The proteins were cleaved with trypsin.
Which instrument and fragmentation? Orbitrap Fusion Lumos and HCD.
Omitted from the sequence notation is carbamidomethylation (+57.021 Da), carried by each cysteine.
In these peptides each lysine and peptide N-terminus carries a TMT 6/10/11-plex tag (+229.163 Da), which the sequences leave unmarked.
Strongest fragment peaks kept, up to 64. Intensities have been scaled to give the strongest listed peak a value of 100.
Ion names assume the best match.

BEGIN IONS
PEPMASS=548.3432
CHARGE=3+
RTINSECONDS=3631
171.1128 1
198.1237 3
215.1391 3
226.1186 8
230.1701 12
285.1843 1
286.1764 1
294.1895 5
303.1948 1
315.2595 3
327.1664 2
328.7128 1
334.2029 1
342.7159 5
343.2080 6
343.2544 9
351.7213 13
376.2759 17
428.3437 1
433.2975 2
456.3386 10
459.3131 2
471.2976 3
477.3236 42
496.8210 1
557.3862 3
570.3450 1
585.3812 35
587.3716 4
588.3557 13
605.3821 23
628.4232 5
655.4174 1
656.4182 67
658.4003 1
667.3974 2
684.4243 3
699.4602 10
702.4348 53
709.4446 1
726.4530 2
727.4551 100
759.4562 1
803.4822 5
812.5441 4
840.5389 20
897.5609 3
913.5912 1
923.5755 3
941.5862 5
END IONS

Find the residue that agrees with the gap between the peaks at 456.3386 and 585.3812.
With a residue mass of 129.0426, glutamate (E) matches the gap of 129.0426.

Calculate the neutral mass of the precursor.
Subtract 1.00728 from the m/z and multiply the result by 3: 1642.008 Da.

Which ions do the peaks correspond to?
y_1: 376.28
y_2: 477.32
y_3: 605.38
y_3^2+: 303.19
y_4: 702.43
y_4^2+: 351.72
y_5: 803.48
b_1: 343.25
b_2: 456.34
b_3: 585.38
b_4: 656.42
b_5: 727.46
b_6: 840.54
b_7: 941.59
y_2-H2O: 459.31
y_3-H2O: 587.37
y_3-NH3: 588.36
y_3-H2O^2+: 294.19
y_4-H2O: 684.42
y_4-H2O^2+: 342.72
y_4-NH3^2+: 343.21
b_5-H2O: 709.44
b_7-H2O: 923.58
a_1: 315.26
a_2: 428.34
a_3: 557.39
a_4: 628.42
a_5: 699.46
a_6: 812.54
a_7: 913.59
int PQ-CO: 198.12
int IT: 215.14
int PQ: 226.12
int AIT: 286.18
int TPQ: 327.17
tag ion: 230.17

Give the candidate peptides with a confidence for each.
LLEAAITPQTK, probability 0.99

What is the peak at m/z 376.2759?
That's y_1 at m/z 376.2759, in other words the last residue (K), charge 1+.

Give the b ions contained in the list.
b1, b2, b3, b4, b5, b6 and b7.

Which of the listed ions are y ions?
y1, y2, y3, y4 and y5.